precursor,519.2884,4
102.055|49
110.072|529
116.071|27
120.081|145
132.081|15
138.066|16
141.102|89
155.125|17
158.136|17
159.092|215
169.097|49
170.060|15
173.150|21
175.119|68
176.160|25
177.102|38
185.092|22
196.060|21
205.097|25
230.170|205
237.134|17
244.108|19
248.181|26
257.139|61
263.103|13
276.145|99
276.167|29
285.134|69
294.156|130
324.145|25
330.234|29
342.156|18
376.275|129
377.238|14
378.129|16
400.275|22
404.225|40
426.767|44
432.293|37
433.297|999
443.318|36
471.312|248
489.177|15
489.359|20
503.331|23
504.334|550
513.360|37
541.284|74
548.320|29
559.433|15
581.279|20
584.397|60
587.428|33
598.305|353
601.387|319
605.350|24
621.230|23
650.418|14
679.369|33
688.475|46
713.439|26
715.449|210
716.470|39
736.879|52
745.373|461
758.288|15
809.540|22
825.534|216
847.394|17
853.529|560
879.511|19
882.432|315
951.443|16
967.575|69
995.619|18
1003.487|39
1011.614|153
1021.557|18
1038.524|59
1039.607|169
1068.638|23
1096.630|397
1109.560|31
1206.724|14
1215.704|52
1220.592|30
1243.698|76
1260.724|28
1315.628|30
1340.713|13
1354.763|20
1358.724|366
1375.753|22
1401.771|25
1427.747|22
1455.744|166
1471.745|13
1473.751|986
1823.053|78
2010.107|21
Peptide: [TMT6plex]-K[TMT6plex]EHWGFDDPAGK[TMT6plex], 99%
Modified residues: a TMT 6/10/11-plex tag on the N-terminus, a TMT 6/10/11-plex tag on K1 and a TMT 6/10/11-plex tag on K12 | Chemical formula: C87[13C]12H147N20[15N]3O25 | Calculated mass: 2073.1252 Da | Mass error: -0.3 ppm | Explained intensity: 65%
Fragment matches:
433.297,y2
1473.751,b8
853.529,b3
504.334,y3
110.072,immonium H
1096.630,b5
1358.724,b7
601.387,y4
825.534,a3
159.092,immonium W
230.170,tag ion
1039.607,b4
1455.744,b8-H2O
1011.614,a4
120.081,immonium F
376.275,y1
141.102,internal PA-CO
1243.698,b6
1215.704,a6
102.055,immonium E
169.097,internal PA
688.475,a2
716.470,b2
177.102,internal GF-CO
587.428,b1
324.145,internal HW
205.097,internal GF
1068.638,a5
244.108,internal WG
378.129,internal FDD
559.433,a1
263.103,internal FD
1340.713,b7-H2O

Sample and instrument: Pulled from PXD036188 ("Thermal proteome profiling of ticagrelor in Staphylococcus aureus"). The sample under study is from Staphylococcus aureus. Recorded for this sample: tmt mix: ticagrelor doses and temperatures (2D thermal proteome profiling). The peptides come from proteins digested with trypsin. The instrument was Q Exactive.